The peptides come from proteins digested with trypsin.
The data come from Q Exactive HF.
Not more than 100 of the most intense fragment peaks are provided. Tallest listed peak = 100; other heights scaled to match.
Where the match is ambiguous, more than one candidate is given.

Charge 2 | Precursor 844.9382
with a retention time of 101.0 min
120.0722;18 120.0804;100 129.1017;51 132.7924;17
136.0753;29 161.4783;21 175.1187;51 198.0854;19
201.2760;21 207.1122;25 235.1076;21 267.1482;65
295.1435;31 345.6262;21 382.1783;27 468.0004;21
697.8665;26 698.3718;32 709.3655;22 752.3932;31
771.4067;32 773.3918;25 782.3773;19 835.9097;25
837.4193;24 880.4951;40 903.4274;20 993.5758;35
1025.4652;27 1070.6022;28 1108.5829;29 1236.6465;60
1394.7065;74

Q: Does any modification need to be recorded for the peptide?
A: No, none to report.

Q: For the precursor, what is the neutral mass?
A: From (m/z − 1.00728) × 2 we get 1687.862 Da.

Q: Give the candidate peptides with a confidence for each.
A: FFSAGADIKEFTSLR - 0.99

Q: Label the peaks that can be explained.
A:
* 175.1187 = y1 +R
* 752.3932 = y6
* 880.4951 = y7 +K
* 993.5758 = y8 +I
* 1108.5829 = y9 +D
* 1236.6465 = y11 +GA
* 1394.7065 = y13 +SA
* 697.8665 = y13++
* 771.4067 = y14++ +F
* 295.1435 = b2 +FF
* 382.1783 = b3 +S
* 267.1482 = a2
* 207.1122 = internal-FS-CO
* 235.1076 = internal-FS
* 120.0804 = imm. F
* 698.3718 = y13++ iso1

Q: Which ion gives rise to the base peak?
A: m/z 120.0804 is assigned as imm. F, that is, the immonium ion of phenylalanine.

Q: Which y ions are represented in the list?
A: y1, y6, y7, y8, y9, y11, y13 and y14.

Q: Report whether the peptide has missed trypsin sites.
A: Cleavage did not occur after K9; the total is 1.

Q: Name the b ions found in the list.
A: b2 and b3.